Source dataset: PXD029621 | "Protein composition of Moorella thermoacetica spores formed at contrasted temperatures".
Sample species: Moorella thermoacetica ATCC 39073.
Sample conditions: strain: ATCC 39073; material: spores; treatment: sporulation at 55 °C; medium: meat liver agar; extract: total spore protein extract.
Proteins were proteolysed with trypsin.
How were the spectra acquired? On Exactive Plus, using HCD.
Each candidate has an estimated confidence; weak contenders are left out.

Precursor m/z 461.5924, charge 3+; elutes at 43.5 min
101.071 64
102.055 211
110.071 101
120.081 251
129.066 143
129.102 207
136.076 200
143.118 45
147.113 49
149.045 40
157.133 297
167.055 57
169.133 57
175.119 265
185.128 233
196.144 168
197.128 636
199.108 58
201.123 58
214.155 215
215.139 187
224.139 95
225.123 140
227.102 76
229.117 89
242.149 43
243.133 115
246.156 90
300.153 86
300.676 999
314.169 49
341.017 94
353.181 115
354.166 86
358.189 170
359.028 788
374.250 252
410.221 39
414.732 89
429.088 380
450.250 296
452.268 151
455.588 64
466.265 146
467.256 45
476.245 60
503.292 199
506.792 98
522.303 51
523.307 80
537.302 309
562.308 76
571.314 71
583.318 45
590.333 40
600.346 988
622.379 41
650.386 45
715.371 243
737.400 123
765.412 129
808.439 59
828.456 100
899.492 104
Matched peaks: 175.12 -> y1 | 246.16 -> y2 | 374.25 -> y3 | 503.29 -> y4 | 600.35 -> y5 | 300.68 -> y5²⁺ | 715.37 -> y6 | 358.19 -> y6²⁺ | 828.46 -> y7 | 414.73 -> y7²⁺ | 899.49 -> y8 | 450.25 -> y8²⁺ | 506.79 -> y9²⁺ | 571.31 -> y10²⁺ | 242.15 -> b2 | 583.32 -> y5-NH3 | 562.31 -> y10-H2O²⁺ | 224.14 -> b2-H2O | 225.12 -> b2-NH3 | 353.18 -> b3-H2O | 354.17 -> b3-NH3 | 466.27 -> b4-H2O | 537.30 -> b5-H2O | 650.39 -> b6-H2O | 765.41 -> b7-H2O | 101.07 -> a1 | 214.16 -> a2 | 455.59 -> precursor-H2O³⁺ | 157.13 -> LA-CO internal | 185.13 -> LA internal | 199.11 -> PE-CO internal | 201.12 -> LD-CO internal | 215.14 -> IE-CO internal | 227.10 -> PE internal | 229.12 -> LD internal | 243.13 -> IE internal | 300.15 -> ALD internal | 314.17 -> ELA internal | 102.06 -> E immonium
Leading candidate: QIELALDPEKAR
How sure: very strong
Modified residues: none; Chemical formula: C60H103N17O20; Calculated mass: 1381.7565 Da; Precursor error: -0.8 ppm; Matched intensity: 64%; Cleavages seen: 10 of 11; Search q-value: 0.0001; Observed mass: 1381.755 Da